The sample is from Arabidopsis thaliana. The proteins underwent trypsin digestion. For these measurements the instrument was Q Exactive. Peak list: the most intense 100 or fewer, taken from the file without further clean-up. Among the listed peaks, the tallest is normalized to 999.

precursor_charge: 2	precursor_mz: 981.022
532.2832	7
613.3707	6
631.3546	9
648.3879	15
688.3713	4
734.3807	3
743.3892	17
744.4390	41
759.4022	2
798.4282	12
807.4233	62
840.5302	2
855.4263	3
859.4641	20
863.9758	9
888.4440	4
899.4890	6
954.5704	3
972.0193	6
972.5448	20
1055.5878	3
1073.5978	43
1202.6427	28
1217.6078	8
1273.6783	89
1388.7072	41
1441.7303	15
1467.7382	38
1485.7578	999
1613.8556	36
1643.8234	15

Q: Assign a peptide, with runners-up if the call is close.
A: YALKPDAETLDIVNTAAR, probability 0.99

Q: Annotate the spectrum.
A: 532.2832 (y5), 631.3546 (y6), 688.3713 (b6), 734.3807 (y14-H2O++), 743.3892 (y14++), 744.4390 (y7), 759.4022 (b7), 798.4282 (y15-H2O++), 807.4233 (y15++), 859.4641 (y8), 863.9758 (y16++), 888.4440 (b8), 899.4890 (y17++), 972.0193 (parent-H2O++), 972.5448 (y9), 1055.5878 (y10-H2O), 1073.5978 (y10), 1202.6427 (y11), 1217.6078 (b11), 1273.6783 (y12), 1388.7072 (y13), 1467.7382 (y14-H2O), 1485.7578 (y14), 1613.8556 (y15)

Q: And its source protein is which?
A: (thale cress) hypothetical protein (At3g17020, A0A384KJY5), residues 78 to 95.

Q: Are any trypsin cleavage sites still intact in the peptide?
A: No missed sites.

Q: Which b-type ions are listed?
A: b6, b7, b8 and b11.

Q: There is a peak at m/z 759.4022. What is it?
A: m/z 759.4022: b7, the first 7 residues (YALKPDA), charge 1+.